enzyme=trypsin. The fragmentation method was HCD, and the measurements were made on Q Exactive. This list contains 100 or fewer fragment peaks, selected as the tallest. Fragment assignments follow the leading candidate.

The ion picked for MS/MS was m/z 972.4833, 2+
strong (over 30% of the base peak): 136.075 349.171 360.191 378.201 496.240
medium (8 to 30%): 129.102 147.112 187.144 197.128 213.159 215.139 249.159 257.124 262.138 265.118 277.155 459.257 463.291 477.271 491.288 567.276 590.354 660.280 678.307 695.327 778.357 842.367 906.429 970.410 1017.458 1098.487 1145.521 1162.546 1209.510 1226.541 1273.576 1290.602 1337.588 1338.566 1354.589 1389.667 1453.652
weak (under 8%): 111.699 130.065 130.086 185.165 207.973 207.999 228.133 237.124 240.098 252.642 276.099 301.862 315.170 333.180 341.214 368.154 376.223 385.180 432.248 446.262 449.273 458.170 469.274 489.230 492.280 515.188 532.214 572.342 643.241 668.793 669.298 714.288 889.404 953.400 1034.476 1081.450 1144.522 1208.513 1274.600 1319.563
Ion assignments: y1 +K at 147.112 | y2 +D at 262.138 | y3 +S at 349.171 | y4 +F at 496.240 | y5 +A at 567.276 | y6 +Q at 695.327 | y7 +M[Oxidation] at 842.367 | y9 +QQ at 1098.487 | y10 +Q at 1226.541 | y11 +Q at 1354.589 | y12 +V at 1453.652 | b2 +IT at 215.139 | b3 +Y at 378.201 | b4 +L at 491.288 | b5 +V at 590.354 | y1-H2O at 129.102 | y1-NH3 at 130.086 | y6-NH3 at 678.307 | y8-CH4SO at 906.429 | y8-NH3 at 953.400 | y9-NH3 at 1081.450 | y10-CH4SO at 1162.546 | y10-NH3 at 1209.510 | y11-CH4SO at 1290.602 | y11-NH3 at 1337.588 | y11-H2O 2+ at 668.793 | y11-NH3 2+ at 669.298 | y12-CH4SO at 1389.667 | b2-H2O at 197.128 | b3-H2O at 360.191 | b5-H2O at 572.342 | a2 at 187.144 | a4 at 463.291 | int LV-CO at 185.165 | int LV at 213.159 | int VQ at 228.133 | int TY-CO at 237.124 | int YL-CO at 249.159 | int QQ at 257.124 | int TY at 265.118 | int QM[Oxidation] at 276.099 | int YL at 277.155 | int YLV at 376.223 | int QQQ at 385.180 | int LVQQ at 469.274 | int TYLV at 477.271 | int QQQM[Oxidation] at 532.214 | Y immonium at 136.075
Peptide: ITYLVQQQQM[Oxidation]QAFSDK 99%
Chemical formula: C85H134N22O28S
Matched intensity: 79%
Measured neutral mass: 1942.952 Da